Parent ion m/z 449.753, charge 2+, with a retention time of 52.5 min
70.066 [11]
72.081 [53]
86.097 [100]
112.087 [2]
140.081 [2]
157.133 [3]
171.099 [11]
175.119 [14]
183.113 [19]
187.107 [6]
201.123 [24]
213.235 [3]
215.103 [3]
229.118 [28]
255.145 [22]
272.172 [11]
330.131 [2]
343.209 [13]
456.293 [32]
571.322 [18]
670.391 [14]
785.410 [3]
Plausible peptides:
#1 LDVDLAPR (near certain)
Elemental formula: C39H67N11O13
Calculated mass: 897.4920 Da
Matched intensity: 90%
Bonds covered: 7 of 7
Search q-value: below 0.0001
Measured neutral mass: 897.491 Da
Order taken from the database: none
Peak assignments:
70.066 [11] imm P
72.081 [53] imm V
86.097 [100] imm L/I
112.087 [2] imm R-17
140.081 [2] ?
157.133 [3] ?
171.099 [11] ?
175.119 [14] y1
183.113 [19] ?
187.107 [6] internal DV-28
201.123 [24] a2
213.235 [3] ?
215.103 [3] internal DV
229.118 [28] b2
255.145 [22] y2-17
272.172 [11] y2
330.131 [2] internal DVD
343.209 [13] y3
456.293 [32] y4
571.322 [18] y5
670.391 [14] y6
785.410 [3] y7

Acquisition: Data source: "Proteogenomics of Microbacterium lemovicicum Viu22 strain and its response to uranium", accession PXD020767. Species of origin: Microbacterium sp. LEw-1055. Shotgun proteomics of the bacterium Microbacterium lemovicicum Viu22 exposed to 10 µM uranyl nitrate versus an untreated control, sampled at 30 min, 4 h and 24 h. Proteins were identified against a database derived from the strain's complete genome. Recorded for this sample: strain: Viu22. Enzymatic digestion was performed using trypsin. Run on Q Exactive HF.